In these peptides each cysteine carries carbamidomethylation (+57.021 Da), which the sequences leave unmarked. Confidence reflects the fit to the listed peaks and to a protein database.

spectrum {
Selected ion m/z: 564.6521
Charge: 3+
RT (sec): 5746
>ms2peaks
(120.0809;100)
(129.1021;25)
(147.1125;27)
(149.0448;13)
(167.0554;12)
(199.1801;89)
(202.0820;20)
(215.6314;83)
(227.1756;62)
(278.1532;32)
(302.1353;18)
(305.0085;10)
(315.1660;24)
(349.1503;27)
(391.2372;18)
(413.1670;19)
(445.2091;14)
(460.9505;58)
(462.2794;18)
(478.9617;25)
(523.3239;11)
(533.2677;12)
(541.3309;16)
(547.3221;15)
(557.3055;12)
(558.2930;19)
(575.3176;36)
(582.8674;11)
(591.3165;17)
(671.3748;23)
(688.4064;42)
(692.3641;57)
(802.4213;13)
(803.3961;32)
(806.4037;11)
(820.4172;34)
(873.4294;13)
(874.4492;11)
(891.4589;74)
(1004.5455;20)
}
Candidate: ILLSNFLAQTEALMK
Match probability: 99%
Modified residues: none; Calculated monoisotopic mass: 1690.9328 Da; Share of listed intensity explained: 67%; Bonds covered: 10 of 14; Neutral mass: 1690.934 Da; Order not shown by the fragments: L3-N5, E11-A12
Assignments: 147.11 [y1], 278.15 [y2], 391.24 [y3], 591.32 [y5], 692.36 [y6], 820.42 [y7], 891.46 [y8], 1004.55 [y9], 227.18 [b2], 541.33 [b5], 688.41 [b6], 129.10 [y1-H2O], 803.40 [y7-NH3], 523.32 [b5-H2O], 671.37 [b6-NH3], 199.18 [a2], 202.08 [int(SN)], 302.14 [int(TEA)], 315.17 [int(LSN)], 349.15 [int(SNF)], 445.21 [int(EALM)], 120.08 [imm F]

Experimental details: Digestion: trypsin. Mass spectrometer: Q Exactive HF-X. Fragmentation method: HCD.